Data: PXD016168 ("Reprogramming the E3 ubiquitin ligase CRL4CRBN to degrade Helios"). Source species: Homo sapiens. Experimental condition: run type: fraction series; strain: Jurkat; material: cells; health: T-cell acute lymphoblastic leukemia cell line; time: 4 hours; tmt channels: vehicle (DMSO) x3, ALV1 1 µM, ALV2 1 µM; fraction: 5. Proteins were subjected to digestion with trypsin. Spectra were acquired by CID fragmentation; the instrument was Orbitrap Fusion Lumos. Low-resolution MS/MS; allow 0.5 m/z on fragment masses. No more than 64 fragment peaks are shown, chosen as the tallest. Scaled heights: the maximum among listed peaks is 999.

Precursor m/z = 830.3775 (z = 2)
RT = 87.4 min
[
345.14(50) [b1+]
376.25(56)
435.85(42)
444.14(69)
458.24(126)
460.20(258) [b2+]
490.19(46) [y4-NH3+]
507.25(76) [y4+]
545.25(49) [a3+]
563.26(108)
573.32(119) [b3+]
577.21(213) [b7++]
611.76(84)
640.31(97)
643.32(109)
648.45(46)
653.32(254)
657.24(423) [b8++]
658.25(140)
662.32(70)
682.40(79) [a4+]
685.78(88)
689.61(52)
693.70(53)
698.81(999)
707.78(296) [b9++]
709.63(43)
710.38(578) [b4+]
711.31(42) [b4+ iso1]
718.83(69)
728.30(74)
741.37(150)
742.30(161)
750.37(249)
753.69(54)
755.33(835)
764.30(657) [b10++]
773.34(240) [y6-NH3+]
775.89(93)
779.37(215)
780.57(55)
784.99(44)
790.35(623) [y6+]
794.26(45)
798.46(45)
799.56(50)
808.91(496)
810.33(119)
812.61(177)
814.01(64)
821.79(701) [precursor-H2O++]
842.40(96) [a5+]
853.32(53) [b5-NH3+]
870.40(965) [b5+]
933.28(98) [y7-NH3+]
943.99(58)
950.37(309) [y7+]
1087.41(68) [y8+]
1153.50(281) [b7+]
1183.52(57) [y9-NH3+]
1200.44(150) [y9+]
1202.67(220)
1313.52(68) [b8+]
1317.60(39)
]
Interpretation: (tmt)-DDLHC(cam)PWC(cam)TLN
Conf.: 0.99
Elemental formula: C68[13C]4H107N18[15N]O22S2
Precursor error: +1.2 ppm
Explained intensity: 53%
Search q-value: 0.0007
Taxon: Homo sapiens
Order not fixed by the main ion series: P6-W7